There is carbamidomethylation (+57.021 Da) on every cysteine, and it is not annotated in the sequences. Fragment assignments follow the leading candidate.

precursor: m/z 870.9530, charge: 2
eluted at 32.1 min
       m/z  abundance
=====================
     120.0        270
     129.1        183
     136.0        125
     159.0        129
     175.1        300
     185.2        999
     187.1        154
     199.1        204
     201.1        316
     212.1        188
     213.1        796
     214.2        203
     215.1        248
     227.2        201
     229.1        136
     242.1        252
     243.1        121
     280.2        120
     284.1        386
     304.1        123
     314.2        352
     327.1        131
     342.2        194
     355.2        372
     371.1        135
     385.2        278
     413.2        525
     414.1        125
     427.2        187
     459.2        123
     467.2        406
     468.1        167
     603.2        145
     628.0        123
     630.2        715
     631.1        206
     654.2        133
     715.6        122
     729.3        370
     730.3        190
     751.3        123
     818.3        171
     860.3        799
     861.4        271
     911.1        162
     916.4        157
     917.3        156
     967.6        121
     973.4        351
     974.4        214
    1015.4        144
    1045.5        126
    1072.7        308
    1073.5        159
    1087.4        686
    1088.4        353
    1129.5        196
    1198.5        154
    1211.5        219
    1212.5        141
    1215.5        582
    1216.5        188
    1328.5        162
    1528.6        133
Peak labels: 175.1 y1 | 304.1 y2 | 467.2 y3 | 630.2 y4 | 729.3 y5 | 860.3 y6 | 973.4 y7 | 1087.4 y8 | 1215.5 y9 | 1328.5 y10 | 1528.6 y12 | 213.1 b2 | 284.1 b3 | 413.2 b4 | 1198.5 y9-NH3 | 751.3 b7-NH3 | 185.2 a2 | 385.2 a4 | 136.0 Y immonium | 414.1 b4 iso1 | 468.1 y3 iso1 | 631.1 y4 iso1 | 730.3 y5 iso1 | 861.4 y6 iso1 | 974.4 y7 iso1 | 1088.4 y8 iso1 | 1216.5 y9 iso1
Interpretation: VIAELQNLMVYYER (99%)
Mods: none
Share of listed intensity explained: 59%
Bonds covered: 12 of 13
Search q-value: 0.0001
Precursor neutral mass: 1739.891 Da

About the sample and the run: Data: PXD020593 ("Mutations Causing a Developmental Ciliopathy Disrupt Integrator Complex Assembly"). Species listed for the study: Drosophila melanogaster and Homo sapiens. Experimental condition: strain: S2. Digestion enzyme: trypsin. Instrument for these spectra: Orbitrap Fusion. Low-resolution MS/MS; allow 0.5 m/z on fragment masses.